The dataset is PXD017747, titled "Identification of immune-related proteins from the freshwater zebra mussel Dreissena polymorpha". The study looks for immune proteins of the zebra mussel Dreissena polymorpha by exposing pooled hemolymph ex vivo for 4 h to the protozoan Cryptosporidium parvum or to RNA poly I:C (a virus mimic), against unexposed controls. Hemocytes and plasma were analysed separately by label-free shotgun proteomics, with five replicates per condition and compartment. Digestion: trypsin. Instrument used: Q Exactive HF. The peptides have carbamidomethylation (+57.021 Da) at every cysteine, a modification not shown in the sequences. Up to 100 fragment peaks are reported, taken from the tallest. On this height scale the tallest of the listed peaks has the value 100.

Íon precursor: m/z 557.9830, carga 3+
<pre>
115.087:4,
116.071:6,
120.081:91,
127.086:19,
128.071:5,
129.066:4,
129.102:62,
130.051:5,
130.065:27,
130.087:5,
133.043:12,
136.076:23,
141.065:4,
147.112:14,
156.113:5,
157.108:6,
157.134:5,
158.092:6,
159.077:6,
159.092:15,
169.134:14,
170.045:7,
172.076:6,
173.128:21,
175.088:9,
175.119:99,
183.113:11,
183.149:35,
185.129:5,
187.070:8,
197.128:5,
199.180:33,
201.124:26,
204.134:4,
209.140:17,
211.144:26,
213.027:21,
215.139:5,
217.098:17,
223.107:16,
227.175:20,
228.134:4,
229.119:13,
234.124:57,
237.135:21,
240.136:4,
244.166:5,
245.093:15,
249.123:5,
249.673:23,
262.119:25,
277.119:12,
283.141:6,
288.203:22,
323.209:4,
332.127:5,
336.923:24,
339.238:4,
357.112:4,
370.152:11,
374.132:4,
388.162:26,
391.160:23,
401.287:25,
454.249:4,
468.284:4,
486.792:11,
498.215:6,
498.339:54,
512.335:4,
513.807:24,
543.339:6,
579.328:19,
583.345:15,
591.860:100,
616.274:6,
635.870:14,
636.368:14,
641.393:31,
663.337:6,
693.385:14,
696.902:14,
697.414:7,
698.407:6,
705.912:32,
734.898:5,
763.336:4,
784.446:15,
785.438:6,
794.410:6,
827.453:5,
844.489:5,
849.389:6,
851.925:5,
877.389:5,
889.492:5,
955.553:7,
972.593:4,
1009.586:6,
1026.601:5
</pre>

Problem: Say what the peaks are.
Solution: 120.081 is imm F, 157.108 is y1-H2O+, 158.092 is y1-NH3+, 159.092 is imm W, 175.119 is y1+, 234.124 is a2+, 245.093 is b2-NH3+, 262.119 is b2+, 339.238 is internal PIK, 374.132 is b3-NH3+, 391.160 is b3+, 468.284 is internal PIKE, 486.792 is y7++, 512.335 is y4-NH3+, 543.339 is y8++, 583.345 is y9-NH3++, 591.860 is y9++, 641.393 is y10++, 696.902 is y11-H2O++, 697.414 is y11-NH3++, 698.407 is y5-NH3+, 705.912 is y11++, 827.453 is y6-NH3+, 844.489 is y6+, 955.553 is y7-NH3+, 972.593 is y7+

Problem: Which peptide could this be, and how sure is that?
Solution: NFEVPIKEWVVRR
ID confidence: almost certain